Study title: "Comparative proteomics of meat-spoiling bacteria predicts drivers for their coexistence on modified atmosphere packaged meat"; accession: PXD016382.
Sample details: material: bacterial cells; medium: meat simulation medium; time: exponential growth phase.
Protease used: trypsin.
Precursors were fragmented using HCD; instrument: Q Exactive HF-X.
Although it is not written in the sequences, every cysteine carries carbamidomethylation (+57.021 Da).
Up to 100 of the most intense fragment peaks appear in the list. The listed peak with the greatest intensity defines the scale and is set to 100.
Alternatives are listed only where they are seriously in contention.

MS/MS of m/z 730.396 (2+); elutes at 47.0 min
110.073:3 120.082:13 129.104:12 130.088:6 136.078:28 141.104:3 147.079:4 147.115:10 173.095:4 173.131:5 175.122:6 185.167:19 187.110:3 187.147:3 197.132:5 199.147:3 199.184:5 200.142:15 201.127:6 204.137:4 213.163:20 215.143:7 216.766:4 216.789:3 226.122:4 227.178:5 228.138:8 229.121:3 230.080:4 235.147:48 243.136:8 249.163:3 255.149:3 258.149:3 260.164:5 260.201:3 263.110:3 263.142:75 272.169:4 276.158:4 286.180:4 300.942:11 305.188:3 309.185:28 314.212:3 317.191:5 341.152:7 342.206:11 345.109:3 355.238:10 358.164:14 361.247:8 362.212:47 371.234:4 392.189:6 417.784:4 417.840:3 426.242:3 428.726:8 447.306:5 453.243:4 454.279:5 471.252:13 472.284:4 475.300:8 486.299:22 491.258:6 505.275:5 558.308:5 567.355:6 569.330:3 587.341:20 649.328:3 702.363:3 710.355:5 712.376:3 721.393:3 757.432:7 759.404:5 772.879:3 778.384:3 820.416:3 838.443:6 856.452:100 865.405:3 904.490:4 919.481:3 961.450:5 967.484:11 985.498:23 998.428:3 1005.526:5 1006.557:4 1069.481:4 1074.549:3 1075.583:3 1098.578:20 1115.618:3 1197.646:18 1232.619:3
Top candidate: YVVIEPGDTPLEK
P(correct): 0.99
Also possible: -
Modifications: none | Calculated monoisotopic mass: 1458.7606 Da | Intensity explained: 60% | Protein: DNA-directed RNA polymerase subunit beta' (rpoC, A0AAW9JXY1) | Position in protein: 134-146 | Protein's organism: Carnobacterium maltaromaticum | Termini: one end was not made by the enzyme | Residues whose order the peaks leave open: Y1-V2, G7-D8, P10-L11
Identified fragments: 129.104 [y(1)-H2O], 130.088 [y(1)-NH3], 136.078 [immonium Y], 147.115 [y(1)], 185.167 [internal VI-CO], 199.147 [internal VV], 213.163 [internal VI], 215.143 [internal IE-CO], 235.147 [a(2)], 243.136 [internal IE], 258.149 [y(2)-H2O], 263.142 [b(2)], 276.158 [y(2)], 342.206 [internal VIE], 362.212 [b(3)], 371.234 [y(3)-H2O], 428.726 [y(8)^2], 475.300 [b(4)], 486.299 [y(4)], 569.330 [y(5)-H2O], 587.341 [y(5)], 721.393 [p-H2O^2], 759.404 [y(7)], 838.443 [y(8)-H2O], 856.452 [y(8)], 967.484 [y(9)-H2O], 985.498 [y(9)], 1098.578 [y(10)], 1197.646 [y(11)]